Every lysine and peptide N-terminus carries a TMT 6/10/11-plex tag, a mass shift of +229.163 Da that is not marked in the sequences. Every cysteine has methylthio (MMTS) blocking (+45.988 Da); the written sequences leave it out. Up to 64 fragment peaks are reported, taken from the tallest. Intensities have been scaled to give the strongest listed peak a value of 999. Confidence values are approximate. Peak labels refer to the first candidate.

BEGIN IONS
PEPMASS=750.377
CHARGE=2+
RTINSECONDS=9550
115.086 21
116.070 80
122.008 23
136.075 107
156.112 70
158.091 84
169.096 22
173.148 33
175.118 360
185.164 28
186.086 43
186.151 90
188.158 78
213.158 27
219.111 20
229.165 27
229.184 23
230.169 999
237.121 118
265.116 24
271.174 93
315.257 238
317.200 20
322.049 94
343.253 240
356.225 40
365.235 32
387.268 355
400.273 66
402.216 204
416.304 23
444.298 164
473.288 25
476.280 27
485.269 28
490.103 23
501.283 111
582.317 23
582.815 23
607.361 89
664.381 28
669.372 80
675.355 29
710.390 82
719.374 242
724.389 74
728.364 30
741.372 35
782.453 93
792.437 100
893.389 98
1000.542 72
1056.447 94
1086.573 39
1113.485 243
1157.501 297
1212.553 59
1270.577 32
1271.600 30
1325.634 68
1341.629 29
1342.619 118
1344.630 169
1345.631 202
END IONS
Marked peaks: [(175.118, "y1"), (387.268, "y3"), (893.389, "y8"), (1056.447, "y9"), (1157.501, "y10"), (343.253, "b1"), (444.298, "b2"), (607.361, "b3"), (664.381, "b4"), (792.437, "b5"), (1113.485, "b8"), (1212.553, "b9"), (1325.634, "b10"), (158.091, "y1-NH3"), (271.174, "y2-NH3"), (485.269, "y4-NH3"), (315.257, "a1"), (416.304, "a2"), (741.372, "prec-H2O²⁺"), (185.164, "int. VL-CO"), (186.086, "int. GQ"), (213.158, "int. VL"), (237.121, "int. TY-CO"), (265.116, "int. TY"), (322.049, "int. CGD"), (136.075, "imm Y"), (230.169, "tag ion")]
Rank 1: ITYGQCGDVLR (prob. 0.99)
PTMs: only the fixed ones
Formula: C61[13C]4H107N16[15N]O19S2
Calculated mass: 1498.7475 Da
Order taken from the database: C6-D8
Probable second peptide in the scan: GDVPALPPCK, charge 2, m/z 750.92; its peaks: b2 402.216, b3 501.283, b5 669.372, y4 719.374, b6 782.453, y7 1000.542

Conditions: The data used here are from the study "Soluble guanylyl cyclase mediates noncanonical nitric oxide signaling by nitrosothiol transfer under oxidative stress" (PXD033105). The study's record names Mus musculus and Rattus norvegicus. Protease for the digest: trypsin. Tandem mass spectra were obtained on Q Exactive HF.